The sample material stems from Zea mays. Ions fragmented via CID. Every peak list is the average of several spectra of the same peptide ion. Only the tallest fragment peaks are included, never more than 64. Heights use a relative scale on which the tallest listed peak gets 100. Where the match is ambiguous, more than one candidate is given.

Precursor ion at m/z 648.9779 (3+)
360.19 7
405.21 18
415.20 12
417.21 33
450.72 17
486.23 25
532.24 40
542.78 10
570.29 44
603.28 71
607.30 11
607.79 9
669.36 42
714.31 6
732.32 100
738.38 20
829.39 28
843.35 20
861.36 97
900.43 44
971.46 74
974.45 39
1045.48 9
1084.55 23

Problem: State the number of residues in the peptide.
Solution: It contains 19 residues.

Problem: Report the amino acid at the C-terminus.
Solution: R (arginine).

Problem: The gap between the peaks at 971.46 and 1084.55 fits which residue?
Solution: Difference 113.09, in line with leucine or isoleucine (L/I) (residue mass 113.08).

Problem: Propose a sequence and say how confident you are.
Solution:
  RVQGEVC[Carbamidomethyl]AALEEADGGGAR: 99%

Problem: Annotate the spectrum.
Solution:
y4 360.19
y5 417.21
y6 532.24
y7 603.28
y8 732.32
y9 861.36
y10 974.45
y11 1045.48
b5 570.29
b6 669.36
b7 829.39
b7²⁺ 415.20
b8 900.43
b8²⁺ 450.72
b9 971.46
b9²⁺ 486.23
b10 1084.55
b10²⁺ 542.78
b11²⁺ 607.30
y8-H2O 714.31
y9-H2O 843.35
b11²⁺ M+1 607.79

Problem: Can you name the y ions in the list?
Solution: y4, y5, y6, y7, y8, y9, y10 and y11.

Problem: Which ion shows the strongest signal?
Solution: m/z 732.32: y8, the last 8 residues (EADGGGAR), charge 1+.